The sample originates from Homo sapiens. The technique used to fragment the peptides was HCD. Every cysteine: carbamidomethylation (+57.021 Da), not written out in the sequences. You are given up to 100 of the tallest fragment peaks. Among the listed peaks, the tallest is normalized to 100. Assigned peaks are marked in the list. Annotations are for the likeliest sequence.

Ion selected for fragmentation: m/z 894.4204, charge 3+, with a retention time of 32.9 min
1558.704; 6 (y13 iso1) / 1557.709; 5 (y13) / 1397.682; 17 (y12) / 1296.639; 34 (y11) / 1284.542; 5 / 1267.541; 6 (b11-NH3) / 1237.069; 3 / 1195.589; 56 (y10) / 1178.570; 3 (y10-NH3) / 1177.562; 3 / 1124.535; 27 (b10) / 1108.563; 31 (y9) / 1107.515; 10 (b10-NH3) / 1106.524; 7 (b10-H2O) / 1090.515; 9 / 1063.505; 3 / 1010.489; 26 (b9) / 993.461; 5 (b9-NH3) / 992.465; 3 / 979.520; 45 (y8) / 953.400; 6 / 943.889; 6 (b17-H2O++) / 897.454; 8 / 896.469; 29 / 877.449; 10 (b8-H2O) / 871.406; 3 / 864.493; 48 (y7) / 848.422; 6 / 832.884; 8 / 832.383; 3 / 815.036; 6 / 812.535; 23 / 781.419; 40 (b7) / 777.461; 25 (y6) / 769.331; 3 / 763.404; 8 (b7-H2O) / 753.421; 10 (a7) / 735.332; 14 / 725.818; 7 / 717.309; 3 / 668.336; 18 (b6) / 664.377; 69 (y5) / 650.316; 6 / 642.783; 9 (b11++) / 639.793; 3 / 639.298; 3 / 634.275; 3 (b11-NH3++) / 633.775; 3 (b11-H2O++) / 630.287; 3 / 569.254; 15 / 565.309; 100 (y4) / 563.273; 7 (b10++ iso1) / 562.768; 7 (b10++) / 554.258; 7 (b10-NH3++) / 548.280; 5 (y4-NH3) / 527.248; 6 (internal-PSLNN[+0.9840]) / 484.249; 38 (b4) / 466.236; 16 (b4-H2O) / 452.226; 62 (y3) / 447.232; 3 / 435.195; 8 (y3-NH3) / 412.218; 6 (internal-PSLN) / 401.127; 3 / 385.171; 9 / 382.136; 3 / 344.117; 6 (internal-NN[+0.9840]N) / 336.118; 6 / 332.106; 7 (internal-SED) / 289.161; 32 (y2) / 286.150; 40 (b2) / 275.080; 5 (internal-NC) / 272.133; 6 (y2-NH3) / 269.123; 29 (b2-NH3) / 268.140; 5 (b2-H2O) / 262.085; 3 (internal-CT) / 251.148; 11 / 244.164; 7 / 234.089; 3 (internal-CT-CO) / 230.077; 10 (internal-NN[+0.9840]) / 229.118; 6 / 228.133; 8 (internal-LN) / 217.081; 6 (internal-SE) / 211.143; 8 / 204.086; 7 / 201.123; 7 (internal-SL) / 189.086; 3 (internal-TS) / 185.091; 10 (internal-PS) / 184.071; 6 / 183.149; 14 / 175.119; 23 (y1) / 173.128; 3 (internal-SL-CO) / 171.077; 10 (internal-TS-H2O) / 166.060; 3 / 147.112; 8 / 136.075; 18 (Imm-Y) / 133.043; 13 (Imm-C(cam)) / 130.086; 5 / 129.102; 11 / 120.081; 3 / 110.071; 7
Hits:
1. ERPTPSLNN[+0.9840]NCTTSEDSLVLYNR, probability 95%
2. ERPTPSLN[+0.9840]NNCTTSEDSLVLYNR, probability 5%
Localization is not certain.
Monoisotopic mass: 2680.2399 Da
Error: -0.2 ppm
Cleavages seen: 18 of 22
Protein match: Bifunctional glutamate/proline--tRNA ligase (EPRS1, P07814)
Position in protein: 734-756